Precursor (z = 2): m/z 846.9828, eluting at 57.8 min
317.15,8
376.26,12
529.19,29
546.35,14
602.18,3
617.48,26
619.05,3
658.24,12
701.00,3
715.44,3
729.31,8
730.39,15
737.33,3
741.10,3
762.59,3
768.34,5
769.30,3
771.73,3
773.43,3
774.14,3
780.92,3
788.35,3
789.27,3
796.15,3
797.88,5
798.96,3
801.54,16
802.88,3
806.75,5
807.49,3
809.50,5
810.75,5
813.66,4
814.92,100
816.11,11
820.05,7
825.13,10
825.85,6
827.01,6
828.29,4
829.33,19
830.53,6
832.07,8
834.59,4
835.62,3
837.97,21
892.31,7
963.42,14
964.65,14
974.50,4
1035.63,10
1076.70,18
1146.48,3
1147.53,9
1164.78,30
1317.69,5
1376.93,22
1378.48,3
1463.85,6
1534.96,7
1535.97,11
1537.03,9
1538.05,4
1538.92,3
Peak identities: y8+ = 1164.78; b3+ = 529.19; y3+ = 617.48; y10+ = 1376.93; p-H2O++ = 837.97; b8+ = 1076.70; y5+ = 801.54; y4+ = 730.39; y6+ = 964.65; b7+ = 963.42; y2+ = 546.35; y1+ = 376.26; b4+ = 658.24; y7+ = 1035.63; b9+ = 1147.53; b5+ = 729.31; b1+ = 317.15; b6+ = 892.31; b10+ = 1317.69
Suggested sequence: [+229.1629]-SPDEAYAIAK[+42.0106]K[+229.1629]
ID confidence: secure
Other contenders: -
Precursor mass error: +0.6 ppm; Matched intensity: 48%; Backbone bonds with an ion: 9 of 10; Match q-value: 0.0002; From protein: Succinate--CoA ligase [ADP-forming] subunit beta, mitochondrial (SUCLA2, Q9P2R7); Protein positions: 79-89; Precursor neutral mass: 1691.951 Da; Residues whose order the peaks leave open: P2-D3

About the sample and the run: The sample originates from Homo sapiens. Paired high grade serous ovarian cancer cell lines taken from three patients before and after acquiring platinum resistance were treated with carboplatin (8 and 24 hours) or vehicle, in biological triplicate, and profiled by multiomics to find pathways linked to resistance. These runs are the acetylome of the cell lines, multiplexed as six TMT-10plex groups, each with a pooled bridge channel. Experimental condition: material: cells; health: high grade serous ovarian cancer; extract: acetyl-lysine peptide enrichment (acetylome); multiplexed conditions: cell line pairs (platinum-sensitive and resistant), carboplatin 8 h, 24 h or vehicle, plus bridge channel. enzyme=trypsin. MS instrument: Orbitrap Fusion | fragmentation: CID. Fragment tolerance: 0.5 m/z.